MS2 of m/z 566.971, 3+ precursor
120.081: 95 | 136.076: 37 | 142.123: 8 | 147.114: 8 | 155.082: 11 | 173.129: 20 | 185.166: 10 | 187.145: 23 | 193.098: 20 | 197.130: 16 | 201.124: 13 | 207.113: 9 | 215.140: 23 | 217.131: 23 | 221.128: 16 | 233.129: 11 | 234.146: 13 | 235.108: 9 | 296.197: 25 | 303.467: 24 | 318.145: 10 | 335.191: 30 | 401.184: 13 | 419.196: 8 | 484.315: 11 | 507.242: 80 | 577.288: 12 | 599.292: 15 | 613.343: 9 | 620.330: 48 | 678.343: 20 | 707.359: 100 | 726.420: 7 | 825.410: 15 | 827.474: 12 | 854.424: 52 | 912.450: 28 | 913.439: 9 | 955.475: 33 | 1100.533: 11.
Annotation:
- 120.08: F immonium
- 136.08: Y immonium
- 147.11: y1
- 155.08: int(GP)
- 173.13: int(TV-CO)
- 187.15: a2
- 197.13: b2-H2O
- 201.12: int(TV)
- 207.11: int(FS-CO)
- 215.14: b2
- 234.15: y2
- 235.11: int(FS)
- 296.20: b3-H2O
- 318.15: int(GPY)
- 335.19: y3
- 419.20: int(GPYT)
- 484.32: b5
- 507.24: y5
- 599.29: y11-H2O²⁺
- 620.33: y6
- 707.36: y7
- 726.42: b7-H2O
- 827.47: b8-H2O
- 854.42: y8
- 955.48: y9
- 1100.53: y10-H2O
Top candidate: ITVLGPYTFSIGDTSK
Est. probability: 0.99
Next best: n/a
Mods: none; Formula: C78H123N17O25; Monoisotopic mass: 1697.8876 Da; Matched intensity: 77%; Bond coverage: 10 of 15; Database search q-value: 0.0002; Protein: E1 ubiquitin-activating enzyme (Uba1, Q8T0L3); Organism: Drosophila melanogaster; Precursor neutral mass: 1697.891 Da

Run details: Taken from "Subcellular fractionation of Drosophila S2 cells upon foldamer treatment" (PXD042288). The material is from Drosophila melanogaster. Peptides were generated by digestion with trypsin. Fragmentation: HCD; instrument: Q Exactive HF.